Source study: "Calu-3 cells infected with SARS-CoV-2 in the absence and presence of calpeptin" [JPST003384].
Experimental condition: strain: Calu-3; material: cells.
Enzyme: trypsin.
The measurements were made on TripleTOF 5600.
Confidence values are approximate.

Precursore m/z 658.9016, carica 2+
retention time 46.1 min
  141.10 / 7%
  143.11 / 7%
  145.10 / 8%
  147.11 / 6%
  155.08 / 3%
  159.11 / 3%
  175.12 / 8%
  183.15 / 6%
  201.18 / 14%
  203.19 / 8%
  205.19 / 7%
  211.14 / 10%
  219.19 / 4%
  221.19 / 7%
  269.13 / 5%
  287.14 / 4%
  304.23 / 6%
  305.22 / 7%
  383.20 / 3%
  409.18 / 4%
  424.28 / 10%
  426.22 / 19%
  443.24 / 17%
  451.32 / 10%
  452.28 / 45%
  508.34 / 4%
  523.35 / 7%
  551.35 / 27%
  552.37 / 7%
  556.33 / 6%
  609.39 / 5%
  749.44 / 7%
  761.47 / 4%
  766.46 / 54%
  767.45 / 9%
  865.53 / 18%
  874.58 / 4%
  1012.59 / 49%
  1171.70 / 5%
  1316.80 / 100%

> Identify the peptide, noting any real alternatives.
[iTRAQ8plex]-FVPLLPGNR
Probability correct: 0.98

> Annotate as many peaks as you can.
[(175.12, "y1"), (443.24, "y4"), (556.33, "y5"), (766.46, "y7"), (865.53, "y8"), (452.28, "b1"), (551.35, "b2"), (761.47, "b4"), (874.58, "b5"), (426.22, "y4-NH3"), (749.44, "y7-NH3"), (424.28, "a1"), (523.35, "a2"), (1316.80, "precursor"), (155.08, "int PG"), (183.15, "int PL-CO"), (211.14, "int PL"), (269.13, "int PGN")]

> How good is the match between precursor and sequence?
The error is -2.5 ppm, given a calculated m/z of 658.9032.

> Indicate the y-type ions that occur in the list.
y1, y4, y5, y7 and y8.

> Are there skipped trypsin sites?
No missed sites.